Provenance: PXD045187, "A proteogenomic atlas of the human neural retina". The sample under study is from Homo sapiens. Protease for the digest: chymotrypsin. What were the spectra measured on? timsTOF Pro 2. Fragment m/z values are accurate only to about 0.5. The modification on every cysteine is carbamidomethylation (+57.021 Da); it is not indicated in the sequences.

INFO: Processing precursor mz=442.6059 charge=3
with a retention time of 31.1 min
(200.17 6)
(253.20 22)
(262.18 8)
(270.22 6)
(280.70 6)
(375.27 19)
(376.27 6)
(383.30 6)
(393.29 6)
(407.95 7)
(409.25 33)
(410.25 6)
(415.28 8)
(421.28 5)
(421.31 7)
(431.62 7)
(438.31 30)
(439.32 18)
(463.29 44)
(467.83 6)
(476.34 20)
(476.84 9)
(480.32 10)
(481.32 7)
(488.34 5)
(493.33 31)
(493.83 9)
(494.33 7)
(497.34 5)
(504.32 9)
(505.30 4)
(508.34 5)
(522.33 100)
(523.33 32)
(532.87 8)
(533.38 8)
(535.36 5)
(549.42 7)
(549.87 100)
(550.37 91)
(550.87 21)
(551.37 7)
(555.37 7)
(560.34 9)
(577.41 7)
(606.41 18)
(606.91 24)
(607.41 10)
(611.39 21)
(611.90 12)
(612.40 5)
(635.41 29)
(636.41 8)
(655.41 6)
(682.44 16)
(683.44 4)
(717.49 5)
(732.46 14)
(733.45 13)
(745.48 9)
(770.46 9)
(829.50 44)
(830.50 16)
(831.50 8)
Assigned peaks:
- y3 +SRF, 409.25
- y4 +I, 522.33
- y5 +I, 635.41
- y6 +P, 732.46
- y7 +P, 829.50
- y7++, 415.28
- y8++ +R, 493.33
- y9++ +L, 549.87
- y10++ +L, 606.41
- b4, 497.34
- y4-H2O, 504.32
- b4-NH3, 480.32
- b5-NH3, 577.41
- a2, 200.17
- y3 isotope, 410.25
- y4 isotope, 523.33
- y5 isotope, 636.41
- y7 isotope, 830.50
Possible identities:
1. NLLRPPIISRF | 99%
PTMs: none | Theoretical neutral mass: 1324.7979 Da | Precursor error: -1.6 ppm | Bonds covered: 8 of 10 | Source protein: Retinoschisin (RS1, O15537) | Taxon: Homo sapiens | Precursor neutral mass: 1324.796 Da | Peptide ends: one end was not made by the enzyme